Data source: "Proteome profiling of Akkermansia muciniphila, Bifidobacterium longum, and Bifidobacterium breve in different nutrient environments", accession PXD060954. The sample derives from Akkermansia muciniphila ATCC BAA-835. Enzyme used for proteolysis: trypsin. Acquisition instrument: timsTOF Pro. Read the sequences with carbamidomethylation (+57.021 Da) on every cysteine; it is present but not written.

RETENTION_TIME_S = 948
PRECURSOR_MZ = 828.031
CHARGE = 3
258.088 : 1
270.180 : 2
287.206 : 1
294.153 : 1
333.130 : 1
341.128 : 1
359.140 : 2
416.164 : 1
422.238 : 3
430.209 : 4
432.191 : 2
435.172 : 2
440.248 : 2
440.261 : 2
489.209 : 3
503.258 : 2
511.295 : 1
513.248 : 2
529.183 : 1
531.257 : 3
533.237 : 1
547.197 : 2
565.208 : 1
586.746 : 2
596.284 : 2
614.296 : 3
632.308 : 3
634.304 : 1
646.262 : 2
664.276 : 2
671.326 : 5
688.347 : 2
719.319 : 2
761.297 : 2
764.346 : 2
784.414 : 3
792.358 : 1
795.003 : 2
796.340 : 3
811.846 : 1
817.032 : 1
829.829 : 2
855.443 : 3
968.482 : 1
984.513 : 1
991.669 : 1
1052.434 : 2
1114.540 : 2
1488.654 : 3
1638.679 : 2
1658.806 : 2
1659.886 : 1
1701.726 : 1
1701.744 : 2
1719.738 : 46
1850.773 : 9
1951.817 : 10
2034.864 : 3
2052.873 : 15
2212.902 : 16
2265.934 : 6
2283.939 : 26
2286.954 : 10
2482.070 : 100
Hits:
- VVACTTMPCTSCMQALCAHGVK (99%)
Chemical formula: C99H168N30O32S6
Species: Akkermansia muciniphila
Observed mass: 2481.071 Da
Order not fixed by the main ion series: C9-C12, M13-Q14, H19-K22
Peak assignments: 258.088: int(PC) | 270.180: b3 | 294.153: int(HGV) | 430.209: b4 | 432.191: int(VACT) | 440.261: y4 | 511.295: y5 | 513.248: b5-H2O | 531.257: b5 | 614.296: b6-H2O | 632.308: b6 | 671.326: y6 | 784.414: y7 | 795.003: y21+++ | 811.846: y14++ | 855.443: y8 | 1114.540: y10 | 1701.726: y15-H2O | 1719.738: y15 | 1850.773: y16 | 1951.817: y17 | 2034.864: y18-H2O | 2052.873: y18 | 2212.902: y19 | 2265.934: y20-H2O | 2283.939: y20 | 2482.070: p